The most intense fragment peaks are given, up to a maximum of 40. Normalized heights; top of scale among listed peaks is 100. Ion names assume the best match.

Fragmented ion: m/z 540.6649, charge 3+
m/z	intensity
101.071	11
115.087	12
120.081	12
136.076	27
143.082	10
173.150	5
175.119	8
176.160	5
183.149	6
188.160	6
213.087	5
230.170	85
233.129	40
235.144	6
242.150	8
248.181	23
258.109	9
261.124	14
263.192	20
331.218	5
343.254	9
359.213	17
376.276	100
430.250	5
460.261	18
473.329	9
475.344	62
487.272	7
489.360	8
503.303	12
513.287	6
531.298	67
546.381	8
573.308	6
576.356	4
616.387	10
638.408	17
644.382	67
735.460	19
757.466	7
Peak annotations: 376.28 y1; 475.34 y2; 638.41 y3; 735.46 y4; 359.21 b1; 460.26 b2; 531.30 b3; 644.38 b4; 757.47 b5; 513.29 b3-18; 331.22 a1; 503.30 a3; 616.39 a4; 233.13 int(PY-28); 242.15 int(LQ); 261.12 int(PY); 101.07 imm. Q; 136.08 imm. Y; 230.17 whole tag
Proposed sequence: (tmt)-ETALLQPYVK(tmt)
Probability correct: 99%
Modified residues: a TMT 6/10/11-plex tag on the N-terminus and a TMT 6/10/11-plex tag on K10
Monoisotopic mass: 1618.9700 Da
Precursor mass error: +1.8 ppm
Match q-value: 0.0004
Organism: Emiliania huxleyi
Measured neutral mass: 1618.973 Da
Order taken from the database: none

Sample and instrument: Species sampled: Emiliania huxleyi. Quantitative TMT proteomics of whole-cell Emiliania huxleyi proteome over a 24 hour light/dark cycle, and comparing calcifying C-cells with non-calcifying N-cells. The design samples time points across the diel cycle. Proteolytic enzyme: trypsin. Acquired on Q Exactive HF with HCD.